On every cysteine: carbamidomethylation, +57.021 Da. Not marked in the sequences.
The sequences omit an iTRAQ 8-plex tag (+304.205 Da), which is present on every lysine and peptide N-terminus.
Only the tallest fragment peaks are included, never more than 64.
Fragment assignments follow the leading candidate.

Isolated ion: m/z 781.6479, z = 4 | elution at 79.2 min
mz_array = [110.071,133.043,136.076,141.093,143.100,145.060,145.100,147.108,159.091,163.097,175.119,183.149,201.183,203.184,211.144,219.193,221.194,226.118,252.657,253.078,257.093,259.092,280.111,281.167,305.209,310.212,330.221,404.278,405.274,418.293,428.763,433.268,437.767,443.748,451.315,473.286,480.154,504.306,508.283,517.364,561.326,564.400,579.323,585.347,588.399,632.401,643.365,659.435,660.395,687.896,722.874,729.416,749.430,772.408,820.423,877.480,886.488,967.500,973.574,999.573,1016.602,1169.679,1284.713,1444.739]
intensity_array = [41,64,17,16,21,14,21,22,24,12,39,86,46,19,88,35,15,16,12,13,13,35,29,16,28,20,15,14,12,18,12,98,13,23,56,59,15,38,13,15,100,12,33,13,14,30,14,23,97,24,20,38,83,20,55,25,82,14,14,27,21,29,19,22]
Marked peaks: {"y_1": 175.119, "y_4": 508.283, "y_5": 579.323, "y_7": 749.430, "y_8": 886.488, "y_8²⁺": 443.748, "y_9": 999.573, "y_11": 1169.679, "y_11²⁺": 585.347, "y_12": 1284.713, "y_13": 1444.739, "y_13²⁺": 722.874, "y_14²⁺": 772.408, "y_16²⁺": 877.480, "b_1": 433.268, "b_2": 504.306, "b_3": 561.326, "b_4": 660.395, "b_5": 820.423, "b_6": 967.500, "b_4-NH3": 643.365, "a_1": 405.274, "a_4": 632.401, "int(SG)": 145.060, "int(PL-CO)": 183.149, "int(PL)": 211.144, "int(PLV)": 310.212, "int(CFGD)": 480.154, "immonium H": 110.071, "immonium C(cam)": 133.043}
Candidate sequences:
1. QAGVCFGDSGSPLVCN[+0.9840]GLIHGIASFVR - almost certain
Modifications: deamidation on N16
Theoretical neutral mass: 3122.5584 Da
Precursor error: +1.3 ppm
Bonds covered: 17 of 26
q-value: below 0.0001
Source protein: Neutrophil elastase (ELANE, P08246)
Taxon: Homo sapiens
Precursor neutral mass: 3122.562 Da
Residues whose order the peaks leave open: G7-S11, P12-L13, G17-L18, G21-I22, S24-V26

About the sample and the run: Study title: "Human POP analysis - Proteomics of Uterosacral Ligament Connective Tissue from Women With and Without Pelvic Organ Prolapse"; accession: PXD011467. Sample from Homo sapiens. The digesting enzyme was trypsin. The measurements were made on Q Exactive.